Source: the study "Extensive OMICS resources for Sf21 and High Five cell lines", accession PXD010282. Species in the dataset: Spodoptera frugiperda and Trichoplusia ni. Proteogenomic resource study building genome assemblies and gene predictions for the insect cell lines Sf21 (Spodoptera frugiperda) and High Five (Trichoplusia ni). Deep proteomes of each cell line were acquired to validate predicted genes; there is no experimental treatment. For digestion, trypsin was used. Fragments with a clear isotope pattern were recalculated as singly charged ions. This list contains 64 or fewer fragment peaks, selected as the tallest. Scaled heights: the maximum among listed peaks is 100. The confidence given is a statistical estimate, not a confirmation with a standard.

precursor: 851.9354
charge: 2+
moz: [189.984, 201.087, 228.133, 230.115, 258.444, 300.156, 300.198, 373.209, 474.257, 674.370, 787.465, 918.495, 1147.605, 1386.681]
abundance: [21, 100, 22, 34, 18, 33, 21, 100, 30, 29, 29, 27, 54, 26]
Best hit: AEVQQTQMIVTTPEK, 99%
PTMs: none; Elemental formula: C72H123N19O26S; Precursor mass error: -2.6 ppm; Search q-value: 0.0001; Protein: U5 small nuclear ribonucleoprotein 200 kDa helicase (LOC113499178, A0A7E5W540); Location: 570-584; Species: Trichoplusia ni; Order taken from the database: A1-E2, T6-Q7, V10-T11, P13-K15
Peaks accounted for:
373.209 y3
474.257 y4
674.370 y6
787.465 y7
918.495 y8
1147.605 y10
201.087 b2
300.156 b3
1386.681 y12-NH3
228.133 internal-VQ
230.115 internal-QT